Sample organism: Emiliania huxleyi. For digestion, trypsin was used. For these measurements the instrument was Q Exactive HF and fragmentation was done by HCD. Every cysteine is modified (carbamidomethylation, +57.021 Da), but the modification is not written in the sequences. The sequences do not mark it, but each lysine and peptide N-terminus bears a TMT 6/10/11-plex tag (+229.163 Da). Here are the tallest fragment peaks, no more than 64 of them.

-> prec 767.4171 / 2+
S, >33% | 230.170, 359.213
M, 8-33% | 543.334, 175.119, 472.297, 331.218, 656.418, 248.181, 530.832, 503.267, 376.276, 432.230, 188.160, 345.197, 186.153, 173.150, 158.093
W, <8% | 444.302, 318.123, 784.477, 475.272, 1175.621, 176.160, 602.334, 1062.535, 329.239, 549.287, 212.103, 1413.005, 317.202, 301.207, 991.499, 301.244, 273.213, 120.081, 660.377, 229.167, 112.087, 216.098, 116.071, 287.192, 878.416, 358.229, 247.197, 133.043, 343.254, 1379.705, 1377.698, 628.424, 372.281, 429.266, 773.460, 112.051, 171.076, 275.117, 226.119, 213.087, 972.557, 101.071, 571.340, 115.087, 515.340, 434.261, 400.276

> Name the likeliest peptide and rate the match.
ELALQTSQVCR, probability 99%

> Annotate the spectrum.
Imm-Q 101.071 | Imm-R-NH3 112.087 | Imm-C(cam) 133.043 | y1-NH3 158.093 | y1 175.119 | internal-SQ 216.098 | cleaved tag 230.170 | y2-NH3 318.123 | a1 331.218 | b1 359.213 | a2 444.302 | b2 472.297 | a3 515.340 | b3 543.334 | a4 628.424 | b4 656.418 | b5 784.477 | y7 878.416 | b7 972.557 | y8 991.499 | y9 1062.535 | y10 1175.621

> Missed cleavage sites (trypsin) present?
None.

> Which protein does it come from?
Uncharacterized protein (EMIHUDRAFT_73141, R1CZF2), residues 146 to 156; the same sequence is also encoded elsewhere (other genes: 1).